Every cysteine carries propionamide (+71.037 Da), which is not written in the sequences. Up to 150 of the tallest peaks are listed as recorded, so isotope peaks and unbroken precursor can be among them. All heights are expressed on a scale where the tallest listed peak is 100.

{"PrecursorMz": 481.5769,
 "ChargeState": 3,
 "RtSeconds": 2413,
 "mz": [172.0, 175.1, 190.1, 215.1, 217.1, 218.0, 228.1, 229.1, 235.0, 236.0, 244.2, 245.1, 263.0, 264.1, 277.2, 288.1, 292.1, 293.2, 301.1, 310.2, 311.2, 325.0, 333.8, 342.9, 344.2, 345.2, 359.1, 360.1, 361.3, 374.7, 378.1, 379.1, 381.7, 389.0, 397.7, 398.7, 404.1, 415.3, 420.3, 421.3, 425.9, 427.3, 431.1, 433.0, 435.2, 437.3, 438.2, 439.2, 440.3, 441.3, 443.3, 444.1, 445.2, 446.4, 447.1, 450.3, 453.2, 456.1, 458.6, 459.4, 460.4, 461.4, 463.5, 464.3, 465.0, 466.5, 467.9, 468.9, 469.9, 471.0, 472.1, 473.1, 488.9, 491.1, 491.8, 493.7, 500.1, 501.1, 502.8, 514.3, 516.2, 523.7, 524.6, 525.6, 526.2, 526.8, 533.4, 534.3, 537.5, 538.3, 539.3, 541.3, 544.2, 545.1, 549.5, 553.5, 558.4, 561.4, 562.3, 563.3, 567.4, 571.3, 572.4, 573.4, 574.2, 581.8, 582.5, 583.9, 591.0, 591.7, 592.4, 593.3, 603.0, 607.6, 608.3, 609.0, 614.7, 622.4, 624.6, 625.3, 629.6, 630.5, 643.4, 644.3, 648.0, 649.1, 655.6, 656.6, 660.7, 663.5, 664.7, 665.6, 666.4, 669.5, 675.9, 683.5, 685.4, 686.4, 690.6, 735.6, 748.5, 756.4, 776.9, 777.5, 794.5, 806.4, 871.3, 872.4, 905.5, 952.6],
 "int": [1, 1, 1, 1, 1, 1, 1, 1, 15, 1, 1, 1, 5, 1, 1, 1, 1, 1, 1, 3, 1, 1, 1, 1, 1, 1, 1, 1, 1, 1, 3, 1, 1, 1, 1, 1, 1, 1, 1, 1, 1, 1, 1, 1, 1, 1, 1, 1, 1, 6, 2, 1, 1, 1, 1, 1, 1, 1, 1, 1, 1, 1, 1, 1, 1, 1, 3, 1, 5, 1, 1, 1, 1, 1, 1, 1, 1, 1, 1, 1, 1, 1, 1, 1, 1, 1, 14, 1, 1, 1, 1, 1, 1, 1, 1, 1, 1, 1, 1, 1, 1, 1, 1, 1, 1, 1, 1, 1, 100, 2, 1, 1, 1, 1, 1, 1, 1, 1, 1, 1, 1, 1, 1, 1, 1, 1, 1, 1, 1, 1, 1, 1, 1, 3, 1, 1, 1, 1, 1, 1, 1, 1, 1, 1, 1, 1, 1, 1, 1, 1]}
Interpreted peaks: a2 = 235.0, b2 = 263.0, y2 = 310.2, b3 = 378.1, b3 isotope = 379.1, y7 2+ = 441.3, y8-H2O 2+ = 467.9, y9 2+ = 533.4, y10 2+ = 591.0
Proposed sequence: DFDLASQKVEYK
Certainty: 90%
PTMs: none
Formula: C65H99N15O22
Theoretical neutral mass: 1441.7089 Da
Share of listed intensity explained: 73%
Cleavages seen: 4 of 11
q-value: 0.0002
Measured neutral mass: 1441.709 Da
Order not fixed by the main ion series: D1-F2, L4-A5, S6-E10, Y11-K12

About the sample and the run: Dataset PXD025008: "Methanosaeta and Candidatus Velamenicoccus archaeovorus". Sample details: run type: fraction series; organism: Methanosaeta and Candidatus Velamenicoccus archaeovorus (enrichment culture); material: cells; medium: methanogenic medium with limonene as carbon source; extract: 10 000 S pellet (10kS cells); fraction: gel slice 04. Protein cleavage by trypsin. Recorded with CID fragmentation (instrument: LTQ Orbitrap Velos). Low-resolution MS/MS; allow 0.5 m/z on fragment masses.